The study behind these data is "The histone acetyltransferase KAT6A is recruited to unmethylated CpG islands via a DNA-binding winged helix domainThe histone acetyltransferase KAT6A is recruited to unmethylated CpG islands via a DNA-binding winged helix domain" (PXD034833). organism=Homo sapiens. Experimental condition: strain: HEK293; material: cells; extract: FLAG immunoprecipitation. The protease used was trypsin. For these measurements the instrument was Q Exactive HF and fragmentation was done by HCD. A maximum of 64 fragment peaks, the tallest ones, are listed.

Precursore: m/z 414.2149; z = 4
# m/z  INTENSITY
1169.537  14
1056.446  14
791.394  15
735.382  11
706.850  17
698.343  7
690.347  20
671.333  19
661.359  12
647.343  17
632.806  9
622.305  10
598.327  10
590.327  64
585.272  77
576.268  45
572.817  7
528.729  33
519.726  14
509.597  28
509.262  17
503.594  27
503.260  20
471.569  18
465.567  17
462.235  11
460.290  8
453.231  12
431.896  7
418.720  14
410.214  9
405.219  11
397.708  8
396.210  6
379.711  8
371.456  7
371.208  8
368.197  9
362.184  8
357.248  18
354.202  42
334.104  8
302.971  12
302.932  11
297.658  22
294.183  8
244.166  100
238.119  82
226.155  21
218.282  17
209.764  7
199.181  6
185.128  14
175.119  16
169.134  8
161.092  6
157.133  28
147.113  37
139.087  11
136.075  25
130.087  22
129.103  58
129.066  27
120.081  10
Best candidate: GALAERQHTSMDLPK
Posterior probability: 99%
Alternatives: -
PTMs: none; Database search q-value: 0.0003; Species: Homo sapiens; Residues whose order the peaks leave open: G1-A2, E5-R6, Q7-H8, S10-D12
Ions assigned: 147.113 y1; 244.166 y2; 357.248 y3; 690.347 y6; 791.394 y7; 671.333 y11 2+; 706.850 y12 2+; 471.569 y12 3+; 509.262 y13 3+; 129.066 b2; 598.327 b6; 129.103 y1-H2O; 130.087 y1-NH3; 226.155 y2-H2O; 698.343 y12-NH3 2+; 334.104 int(SMD); 509.597 y13 3+ iso1